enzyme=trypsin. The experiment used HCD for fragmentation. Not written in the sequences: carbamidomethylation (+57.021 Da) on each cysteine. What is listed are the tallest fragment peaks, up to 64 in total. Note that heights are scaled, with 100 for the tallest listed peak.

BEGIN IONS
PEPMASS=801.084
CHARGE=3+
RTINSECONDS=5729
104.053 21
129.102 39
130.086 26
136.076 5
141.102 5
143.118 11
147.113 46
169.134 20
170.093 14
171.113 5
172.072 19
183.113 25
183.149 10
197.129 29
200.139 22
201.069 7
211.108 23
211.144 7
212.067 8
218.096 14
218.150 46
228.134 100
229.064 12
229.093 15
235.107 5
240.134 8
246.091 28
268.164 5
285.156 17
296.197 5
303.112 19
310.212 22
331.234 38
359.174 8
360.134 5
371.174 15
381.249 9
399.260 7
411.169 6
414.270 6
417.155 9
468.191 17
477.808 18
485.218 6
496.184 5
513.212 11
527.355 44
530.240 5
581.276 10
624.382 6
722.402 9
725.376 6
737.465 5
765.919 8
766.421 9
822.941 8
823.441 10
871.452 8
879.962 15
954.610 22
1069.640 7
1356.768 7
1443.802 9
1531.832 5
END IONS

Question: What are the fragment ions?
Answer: 147.113 -> y1 +K; 218.150 -> y2 +A; 331.234 -> y3 +L; 527.355 -> y5 +PV; 954.610 -> y9; 477.808 -> y9^2; 1069.640 -> y10 +D; 1356.768 -> y13 +GMV; 1443.802 -> y14 +S; 722.402 -> y14^2; 765.919 -> y15^2 +S; 822.941 -> y16^2 +N; 879.962 -> y17^2 +N; 725.376 -> y21^3; 228.134 -> b2 +IN; 359.174 -> b3 +M; 530.240 -> b5 +NG; 129.102 -> y1-H2O; 130.086 -> y1-NH3; 871.452 -> y17-NH3^2; 211.108 -> b2-NH3; 513.212 -> b5-NH3; 200.139 -> a2; 143.118 -> internal-GI-CO; 169.134 -> internal-PV-CO; 171.113 -> internal-GI; 172.072 -> internal-NG; 183.149 -> internal-IP-CO; 197.129 -> internal-PV; 211.144 -> internal-IP; 218.096 -> internal-NM-CO; 229.093 -> internal-NN; 246.091 -> internal-NM; 285.156 -> internal-NGI; 303.112 -> internal-MNG; 310.212 -> internal-IPV; 360.134 -> internal-NMN; 381.249 -> internal-PVLA; 417.155 -> internal-NMNG; 104.053 -> imm M; 766.421 -> y15^2 13C; 823.441 -> y16^2 13C

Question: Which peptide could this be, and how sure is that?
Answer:
  INMNGINNSSGMVDARSIPVLAK - 99%